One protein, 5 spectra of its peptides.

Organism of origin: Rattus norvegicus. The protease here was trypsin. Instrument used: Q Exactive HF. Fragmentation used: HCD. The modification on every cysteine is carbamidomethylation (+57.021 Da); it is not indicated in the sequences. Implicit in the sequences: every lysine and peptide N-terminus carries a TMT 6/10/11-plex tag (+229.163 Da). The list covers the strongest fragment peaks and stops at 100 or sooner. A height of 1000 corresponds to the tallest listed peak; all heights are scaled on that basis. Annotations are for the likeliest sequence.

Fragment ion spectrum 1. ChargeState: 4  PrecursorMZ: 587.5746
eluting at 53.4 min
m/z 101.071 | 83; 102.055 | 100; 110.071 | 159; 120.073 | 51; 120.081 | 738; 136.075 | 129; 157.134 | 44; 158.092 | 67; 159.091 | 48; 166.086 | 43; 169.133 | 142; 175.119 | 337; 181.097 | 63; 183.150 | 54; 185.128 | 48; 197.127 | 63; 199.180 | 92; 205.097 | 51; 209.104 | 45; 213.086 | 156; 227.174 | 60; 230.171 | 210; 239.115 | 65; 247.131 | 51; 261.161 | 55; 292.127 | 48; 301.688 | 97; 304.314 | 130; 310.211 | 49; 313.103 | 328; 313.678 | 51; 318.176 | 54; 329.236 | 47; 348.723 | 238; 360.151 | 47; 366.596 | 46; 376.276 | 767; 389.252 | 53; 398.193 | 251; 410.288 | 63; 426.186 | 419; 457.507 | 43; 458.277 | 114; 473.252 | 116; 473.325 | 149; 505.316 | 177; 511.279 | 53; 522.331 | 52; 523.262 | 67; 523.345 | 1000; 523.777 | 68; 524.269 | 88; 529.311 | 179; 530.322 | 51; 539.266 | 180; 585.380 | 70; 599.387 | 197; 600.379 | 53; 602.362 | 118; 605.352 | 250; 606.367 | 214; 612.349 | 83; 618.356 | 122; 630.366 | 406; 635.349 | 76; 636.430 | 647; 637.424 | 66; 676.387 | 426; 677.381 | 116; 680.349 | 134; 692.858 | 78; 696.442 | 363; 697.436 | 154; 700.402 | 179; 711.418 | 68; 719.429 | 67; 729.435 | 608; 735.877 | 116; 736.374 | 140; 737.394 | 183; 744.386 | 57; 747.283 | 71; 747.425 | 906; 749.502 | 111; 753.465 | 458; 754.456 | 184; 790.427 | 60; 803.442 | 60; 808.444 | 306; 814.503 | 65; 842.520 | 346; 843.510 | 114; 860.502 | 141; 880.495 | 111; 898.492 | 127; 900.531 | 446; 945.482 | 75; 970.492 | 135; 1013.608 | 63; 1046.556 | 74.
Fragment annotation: y1 +K (376.276); y2 +E (505.316); y3 +T (606.367); y4 +M (737.394); y5 +A (808.444); y6²⁺ +H (473.252); y7 +T (1046.556); y7²⁺ (523.777); y10²⁺ +EAL (680.349); y11²⁺ +Q (744.386); b1 +V (329.236); b2 +E (458.277); b3 +F (605.352); b4 +A (676.387); b5 +A (747.425); b6 +L (860.502); y5-H2O (790.427); y11-NH3²⁺ (735.877); a5 (719.429); imm. Q (101.071); imm. E (102.055); imm. H (110.071); imm. F (120.081); intact tag (230.171); y11-NH3²⁺ isotope (736.374)
Sequences that fit:
#1 VEFAALQEALTHAMTEK: almost certain, 99%

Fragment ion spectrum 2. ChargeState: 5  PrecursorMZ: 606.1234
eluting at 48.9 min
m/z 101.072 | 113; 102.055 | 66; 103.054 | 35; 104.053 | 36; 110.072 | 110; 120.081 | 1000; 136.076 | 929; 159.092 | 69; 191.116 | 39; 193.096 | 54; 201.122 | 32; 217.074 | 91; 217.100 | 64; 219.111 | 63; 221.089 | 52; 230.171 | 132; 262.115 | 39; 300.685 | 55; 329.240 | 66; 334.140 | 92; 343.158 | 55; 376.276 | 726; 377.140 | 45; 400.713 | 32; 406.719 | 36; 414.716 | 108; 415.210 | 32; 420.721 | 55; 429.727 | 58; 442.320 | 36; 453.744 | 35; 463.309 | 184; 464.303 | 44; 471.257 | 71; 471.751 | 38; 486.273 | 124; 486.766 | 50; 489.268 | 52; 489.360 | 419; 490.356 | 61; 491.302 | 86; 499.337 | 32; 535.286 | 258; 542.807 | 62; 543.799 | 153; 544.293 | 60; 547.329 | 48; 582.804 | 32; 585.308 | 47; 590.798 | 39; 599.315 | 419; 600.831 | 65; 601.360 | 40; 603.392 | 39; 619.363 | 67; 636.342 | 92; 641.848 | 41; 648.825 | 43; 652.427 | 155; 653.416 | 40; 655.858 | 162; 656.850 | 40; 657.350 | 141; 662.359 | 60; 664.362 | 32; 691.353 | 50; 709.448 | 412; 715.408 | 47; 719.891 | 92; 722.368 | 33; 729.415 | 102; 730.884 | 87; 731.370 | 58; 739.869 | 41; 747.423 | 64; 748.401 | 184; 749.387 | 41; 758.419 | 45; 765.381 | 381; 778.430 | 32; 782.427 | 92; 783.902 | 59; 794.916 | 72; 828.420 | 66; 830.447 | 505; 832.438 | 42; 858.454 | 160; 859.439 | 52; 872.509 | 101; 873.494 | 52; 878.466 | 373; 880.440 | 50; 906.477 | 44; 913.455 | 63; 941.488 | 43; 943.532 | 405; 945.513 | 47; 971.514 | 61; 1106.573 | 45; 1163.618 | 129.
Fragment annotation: y1 +K (376.276); y2 +S (463.309); y3²⁺ +H (300.685); y4 +E (729.415); y5 +E (858.454); y5²⁺ (429.727); y6²⁺ +I (486.273); y7²⁺ +L (542.807); y9²⁺ +ND (657.350); y10²⁺ +F (730.884); y12²⁺ +GA (794.916); b4 (691.353); b5 +H (828.420); b5²⁺ (414.716); b6²⁺ +L (471.257); b7²⁺ +Q (535.286); b8²⁺ +Q (599.315); b9²⁺ +L (655.858); b10²⁺ +Q (719.891); b11²⁺ +G (748.401); y5-H2O²⁺ (420.721); y10-NH3²⁺ (722.368); y14-H2O²⁺ (906.477); b8-NH3²⁺ (590.798); imm. Q (101.072); imm. E (102.055); imm. H (110.072); imm. F (120.081); intact tag (230.171)
Sequences that fit:
#1 EFANHLQQLQGAFNDLIEEHSK: almost certain, 99%

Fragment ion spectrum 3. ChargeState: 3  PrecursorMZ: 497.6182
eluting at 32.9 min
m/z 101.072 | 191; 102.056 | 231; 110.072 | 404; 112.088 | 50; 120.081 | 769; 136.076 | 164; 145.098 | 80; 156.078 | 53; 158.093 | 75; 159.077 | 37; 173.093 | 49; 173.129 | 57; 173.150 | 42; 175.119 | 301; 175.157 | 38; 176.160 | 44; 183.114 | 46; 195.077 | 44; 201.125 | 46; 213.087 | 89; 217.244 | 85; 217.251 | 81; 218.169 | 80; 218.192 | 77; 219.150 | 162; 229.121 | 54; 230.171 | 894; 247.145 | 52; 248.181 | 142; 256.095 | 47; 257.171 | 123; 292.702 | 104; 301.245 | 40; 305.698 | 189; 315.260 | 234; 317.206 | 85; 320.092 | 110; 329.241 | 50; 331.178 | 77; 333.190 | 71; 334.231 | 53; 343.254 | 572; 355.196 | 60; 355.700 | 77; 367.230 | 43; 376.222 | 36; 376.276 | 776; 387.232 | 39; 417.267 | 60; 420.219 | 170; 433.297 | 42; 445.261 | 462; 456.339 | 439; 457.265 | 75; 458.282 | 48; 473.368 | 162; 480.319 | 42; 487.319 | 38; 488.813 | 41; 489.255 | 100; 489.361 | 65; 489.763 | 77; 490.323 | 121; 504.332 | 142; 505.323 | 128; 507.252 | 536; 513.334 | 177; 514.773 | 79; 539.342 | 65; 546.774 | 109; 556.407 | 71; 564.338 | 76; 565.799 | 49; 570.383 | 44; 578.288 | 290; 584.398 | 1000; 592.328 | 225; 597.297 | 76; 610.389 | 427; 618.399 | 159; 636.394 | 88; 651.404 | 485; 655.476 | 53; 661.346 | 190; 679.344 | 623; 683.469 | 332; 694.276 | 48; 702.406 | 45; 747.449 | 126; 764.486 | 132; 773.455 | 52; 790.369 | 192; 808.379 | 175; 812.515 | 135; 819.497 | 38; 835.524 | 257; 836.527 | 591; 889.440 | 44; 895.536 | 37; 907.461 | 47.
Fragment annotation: y1 +R (175.119); y3 +SA (333.190); y4 +S (420.219); y5 +S (507.252); y6 +A (578.288); y7 +T (679.344); y8 +E (808.379); y9 +V (907.461); b1 +L (343.254); b2 +L (456.339); b3 +Q (584.398); b4 +V (683.469); b5 +E (812.515); y1-NH3 (158.093); y8-H2O (790.369); y9-H2O (889.440); y11-H2O²⁺ (565.799); b6-H2O (895.536); a1 (315.260); a3 (556.407); a4 (655.476); imm. Q (101.072); imm. E (102.056); imm. R-NH3 (112.088); intact tag (230.171)
Sequences that fit:
#1 LLQVETASSSAR: almost certain, 99%

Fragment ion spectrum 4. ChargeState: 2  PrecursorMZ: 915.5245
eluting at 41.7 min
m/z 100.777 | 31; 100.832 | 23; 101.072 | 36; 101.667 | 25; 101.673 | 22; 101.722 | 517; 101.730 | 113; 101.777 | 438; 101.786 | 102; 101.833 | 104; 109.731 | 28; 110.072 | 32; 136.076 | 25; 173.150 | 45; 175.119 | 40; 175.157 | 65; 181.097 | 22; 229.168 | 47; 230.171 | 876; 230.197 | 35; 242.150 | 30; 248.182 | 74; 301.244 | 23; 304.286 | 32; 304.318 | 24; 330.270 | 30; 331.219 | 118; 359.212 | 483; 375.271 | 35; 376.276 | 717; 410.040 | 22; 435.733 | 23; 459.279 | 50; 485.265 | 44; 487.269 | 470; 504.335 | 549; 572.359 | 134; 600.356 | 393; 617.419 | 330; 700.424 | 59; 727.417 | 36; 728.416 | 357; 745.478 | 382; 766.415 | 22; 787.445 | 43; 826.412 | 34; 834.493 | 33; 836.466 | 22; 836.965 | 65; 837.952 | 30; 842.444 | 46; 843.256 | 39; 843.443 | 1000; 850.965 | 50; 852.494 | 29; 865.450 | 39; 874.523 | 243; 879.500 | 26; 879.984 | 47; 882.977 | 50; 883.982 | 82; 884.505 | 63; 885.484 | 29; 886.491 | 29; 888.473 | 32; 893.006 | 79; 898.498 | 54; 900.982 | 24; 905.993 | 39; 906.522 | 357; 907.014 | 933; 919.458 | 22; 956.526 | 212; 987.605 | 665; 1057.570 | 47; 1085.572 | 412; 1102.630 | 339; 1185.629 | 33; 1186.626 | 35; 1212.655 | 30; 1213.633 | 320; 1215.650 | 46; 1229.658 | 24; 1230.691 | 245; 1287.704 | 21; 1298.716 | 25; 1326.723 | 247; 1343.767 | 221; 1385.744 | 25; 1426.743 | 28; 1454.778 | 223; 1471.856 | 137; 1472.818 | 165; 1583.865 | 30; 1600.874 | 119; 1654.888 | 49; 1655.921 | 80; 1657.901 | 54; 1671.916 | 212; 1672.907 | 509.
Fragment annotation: y1 +K (376.276); y2 +Q (504.335); y3 +L (617.419); y4 +Q (745.478); y5 +E (874.523); y6 +L (987.605); y7 +D (1102.630); y8 +Q (1230.691); y9 +L (1343.767); b1 +E (359.212); b2 +Q (487.269); b3 +L (600.356); b4 +Q (728.416); b5 +D (843.443); b6 +L (956.526); b7 +E (1085.572); b8 +Q (1213.633); b9 +L (1326.723); b10 +Q (1454.778); y10-H2O²⁺ (727.417); b5-NH3 (826.412); a1 (331.219); a2 (459.279); a3 (572.359); a4 (700.424); a7 (1057.570); a8 (1185.629); a9 (1298.716); precursor-H2O²⁺ (906.522); precursor-NH3²⁺ (907.014); internal QL (242.150); imm. Q (101.072); intact tag (230.171); a8 isotope (1186.626)
Sequences that fit:
#1 EQLQDLEQLQK: almost certain, 99%

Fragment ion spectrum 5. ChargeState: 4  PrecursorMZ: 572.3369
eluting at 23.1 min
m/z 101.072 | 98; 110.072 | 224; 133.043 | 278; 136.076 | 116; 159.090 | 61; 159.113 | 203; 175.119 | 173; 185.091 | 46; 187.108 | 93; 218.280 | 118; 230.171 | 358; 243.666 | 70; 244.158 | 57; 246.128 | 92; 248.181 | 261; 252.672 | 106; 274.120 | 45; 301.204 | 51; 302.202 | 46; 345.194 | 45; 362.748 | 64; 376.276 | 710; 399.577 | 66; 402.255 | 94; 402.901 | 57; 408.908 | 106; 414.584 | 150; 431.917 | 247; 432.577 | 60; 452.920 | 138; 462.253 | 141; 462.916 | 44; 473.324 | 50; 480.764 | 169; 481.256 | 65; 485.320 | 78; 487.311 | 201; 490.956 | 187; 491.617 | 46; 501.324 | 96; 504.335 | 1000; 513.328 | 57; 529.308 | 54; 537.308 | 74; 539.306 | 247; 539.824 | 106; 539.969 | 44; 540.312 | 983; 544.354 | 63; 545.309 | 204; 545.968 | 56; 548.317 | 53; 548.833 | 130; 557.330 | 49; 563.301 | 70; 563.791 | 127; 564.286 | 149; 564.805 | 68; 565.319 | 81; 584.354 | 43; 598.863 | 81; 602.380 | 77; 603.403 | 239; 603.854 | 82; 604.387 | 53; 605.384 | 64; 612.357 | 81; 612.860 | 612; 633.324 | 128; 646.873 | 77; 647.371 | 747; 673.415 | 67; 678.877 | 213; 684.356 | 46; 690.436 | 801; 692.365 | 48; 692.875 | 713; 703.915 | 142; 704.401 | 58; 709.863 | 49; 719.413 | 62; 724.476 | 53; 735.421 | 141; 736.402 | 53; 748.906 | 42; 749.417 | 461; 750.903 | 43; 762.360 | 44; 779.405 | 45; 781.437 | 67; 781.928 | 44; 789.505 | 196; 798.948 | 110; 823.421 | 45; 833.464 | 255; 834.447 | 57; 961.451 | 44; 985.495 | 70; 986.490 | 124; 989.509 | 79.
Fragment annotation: y1 +K (376.276); y2 +Q (504.335); y2²⁺ (252.672); y3 +V (603.403); y3²⁺ (302.202); y4 +S (690.436); y5 +V (789.505); y12²⁺ (781.928); b2²⁺ +KH (362.748); b6²⁺ (548.833); b7²⁺ +Q (612.860); b7³⁺ (408.908); b8²⁺ +C (692.875); b8³⁺ (462.253); b9²⁺ +L (749.417); b10²⁺ +V (798.948); y2-NH3 (487.311); y2-NH3²⁺ (244.158); y4-NH3 (673.415); b6-H2O²⁺ (539.824); b6-NH3²⁺ (540.312); b7-H2O²⁺ (603.854); b8-NH3²⁺ (684.356); b11-H2O²⁺ (833.464); internal VS-CO (159.113); internal PS (185.091); internal VS (187.108); internal CL-CO (246.128); internal CL (274.120); imm. Q (101.072); imm. H (110.072); imm. C(cam) (133.043); intact tag (230.171)
Sequences that fit:
#1 KHPSSTQCLVSVQK: almost certain, 99%

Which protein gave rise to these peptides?
Nuclear mitotic apparatus protein 1 (Numa1, F1LW91).